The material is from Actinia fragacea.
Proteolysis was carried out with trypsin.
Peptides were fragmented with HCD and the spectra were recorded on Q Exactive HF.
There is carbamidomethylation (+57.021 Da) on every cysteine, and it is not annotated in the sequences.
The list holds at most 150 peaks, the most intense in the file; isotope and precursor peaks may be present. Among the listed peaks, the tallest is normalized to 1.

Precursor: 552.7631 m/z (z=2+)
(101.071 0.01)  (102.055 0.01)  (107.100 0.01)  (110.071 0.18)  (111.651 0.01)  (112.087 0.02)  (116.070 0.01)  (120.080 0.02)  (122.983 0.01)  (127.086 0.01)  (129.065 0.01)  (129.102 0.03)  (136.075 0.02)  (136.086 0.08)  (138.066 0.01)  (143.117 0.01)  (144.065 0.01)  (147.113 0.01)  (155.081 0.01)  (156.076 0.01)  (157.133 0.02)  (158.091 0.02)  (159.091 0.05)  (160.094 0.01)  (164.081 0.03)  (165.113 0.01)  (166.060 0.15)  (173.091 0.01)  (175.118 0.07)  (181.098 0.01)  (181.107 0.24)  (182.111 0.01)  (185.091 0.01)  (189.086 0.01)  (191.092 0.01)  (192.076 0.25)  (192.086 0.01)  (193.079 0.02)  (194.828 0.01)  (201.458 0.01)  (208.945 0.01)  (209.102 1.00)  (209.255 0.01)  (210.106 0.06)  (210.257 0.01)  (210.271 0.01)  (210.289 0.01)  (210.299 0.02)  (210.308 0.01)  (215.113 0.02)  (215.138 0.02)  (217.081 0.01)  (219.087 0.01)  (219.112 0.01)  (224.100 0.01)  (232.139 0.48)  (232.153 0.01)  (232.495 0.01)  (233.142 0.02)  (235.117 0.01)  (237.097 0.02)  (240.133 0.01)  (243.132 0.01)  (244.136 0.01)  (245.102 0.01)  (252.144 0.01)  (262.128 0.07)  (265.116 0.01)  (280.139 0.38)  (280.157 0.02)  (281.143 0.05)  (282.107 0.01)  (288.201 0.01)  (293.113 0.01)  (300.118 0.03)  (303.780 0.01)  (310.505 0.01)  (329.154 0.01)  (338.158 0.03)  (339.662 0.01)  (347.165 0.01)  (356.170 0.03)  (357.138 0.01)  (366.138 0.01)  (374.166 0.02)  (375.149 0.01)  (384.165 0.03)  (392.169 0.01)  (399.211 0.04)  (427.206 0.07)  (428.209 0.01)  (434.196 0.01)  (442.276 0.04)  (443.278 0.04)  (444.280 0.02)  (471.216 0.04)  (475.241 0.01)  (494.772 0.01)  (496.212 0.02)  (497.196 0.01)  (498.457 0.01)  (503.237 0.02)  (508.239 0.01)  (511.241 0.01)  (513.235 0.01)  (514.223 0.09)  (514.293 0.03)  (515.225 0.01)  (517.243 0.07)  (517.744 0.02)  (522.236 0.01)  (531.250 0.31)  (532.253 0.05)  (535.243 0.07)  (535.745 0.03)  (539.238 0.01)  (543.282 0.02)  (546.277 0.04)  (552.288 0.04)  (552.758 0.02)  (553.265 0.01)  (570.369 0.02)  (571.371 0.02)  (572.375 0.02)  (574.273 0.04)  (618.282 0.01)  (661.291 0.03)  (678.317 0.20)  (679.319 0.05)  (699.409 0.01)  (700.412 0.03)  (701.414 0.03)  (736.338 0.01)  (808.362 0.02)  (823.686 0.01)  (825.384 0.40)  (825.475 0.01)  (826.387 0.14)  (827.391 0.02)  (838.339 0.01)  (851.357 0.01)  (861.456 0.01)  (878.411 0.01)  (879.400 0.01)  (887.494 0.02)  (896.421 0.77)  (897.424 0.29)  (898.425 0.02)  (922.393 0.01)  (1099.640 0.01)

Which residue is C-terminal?
Arginine, symbol R.

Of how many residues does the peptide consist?
10 residues in total.

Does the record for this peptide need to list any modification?
Negative.

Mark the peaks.
175.118 is y1, 232.139 is y2, 347.165 is y3, 434.196 is y4, 531.250 is y5, 678.317 is y6, 339.662 is y6^2+, 825.384 is y7, 896.421 is y8, 517.243 is y9^2+, 209.102 is b2, 280.139 is b3, 427.206 is b4, 574.273 is b5, 158.091 is y1-17, 215.113 is y2-17, 329.154 is y3-18, 513.235 is y5-18, 514.223 is y5-17, 661.291 is y6-17, 808.362 is y7-17, 878.411 is y8-18, 879.400 is y8-17, 508.239 is y9-18^2+, 191.092 is b2-18, 262.128 is b3-18, 181.107 is a2, 252.144 is a3, 399.211 is a4, 546.277 is a5, 552.758 is prec^2+, 185.091 is internal-PS, 219.112 is internal-AF, 282.107 is internal-PSD-18, 300.118 is internal-PSD, 356.170 is internal-HAF, 357.138 is internal-PSDG, 503.237 is internal-HAFF, 110.071 is immonium H, 112.087 is immonium R-17, 120.080 is immonium F, 182.111 is a2 M+1, 210.106 is b2 M+1, 233.142 is y2 M+1, 281.143 is b3 M+1, 428.209 is b4 M+1, 515.225 is y5-17 M+1, 517.744 is y9^2+ M+1, 532.253 is y5 M+1, 553.265 is prec^2+ M+1, 679.319 is y6 M+1, 826.387 is y7 M+1, 827.391 is y7 M+2, 897.424 is y8 M+1, 898.425 is y8 M+2

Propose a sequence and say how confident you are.
AHAFFPSDGR (very strong)

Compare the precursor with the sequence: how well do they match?
Calculated m/z 552.7647 implies an error of -2.9 ppm.

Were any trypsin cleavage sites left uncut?
No.